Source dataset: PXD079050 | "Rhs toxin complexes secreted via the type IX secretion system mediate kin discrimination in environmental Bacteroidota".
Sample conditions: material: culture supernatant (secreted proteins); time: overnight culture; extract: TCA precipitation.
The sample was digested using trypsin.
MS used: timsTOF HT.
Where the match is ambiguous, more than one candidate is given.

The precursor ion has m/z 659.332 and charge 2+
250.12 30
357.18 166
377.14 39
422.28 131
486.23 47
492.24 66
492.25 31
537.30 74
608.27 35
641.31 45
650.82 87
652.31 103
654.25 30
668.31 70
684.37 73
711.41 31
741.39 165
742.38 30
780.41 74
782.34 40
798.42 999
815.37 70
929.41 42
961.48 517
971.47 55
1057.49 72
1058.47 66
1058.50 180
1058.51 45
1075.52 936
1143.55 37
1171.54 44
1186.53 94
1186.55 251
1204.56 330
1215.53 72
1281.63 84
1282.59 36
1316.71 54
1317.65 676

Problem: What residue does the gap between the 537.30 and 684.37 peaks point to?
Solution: The spacing comes out at 147.07. That corresponds to phenylalanine (F), residue mass 147.07.

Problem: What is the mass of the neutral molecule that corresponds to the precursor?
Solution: Computed: 1316.649 Da. Method: (m/z − 1.00728) × 2.

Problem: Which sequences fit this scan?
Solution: IENYGGFDKFK
Reliability: 0.99

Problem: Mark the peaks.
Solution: y(7)+ at 798.42, y(9)+ at 1075.52, precursor+ at 1317.65, y(8)+ at 961.48, y(10)+ at 1204.56, y(10)-H2O+ at 1186.55, y(9)-NH3+ at 1058.50, b(3)+ at 357.18, y(6)+ at 741.39, y(3)+ at 422.28, precursor-NH3++ at 650.82, y(7)-H2O+ at 780.41, y(4)+ at 537.30, y(5)+ at 684.37, b(10)+ at 1171.54, int GGFD at 377.14, a(10)+ at 1143.55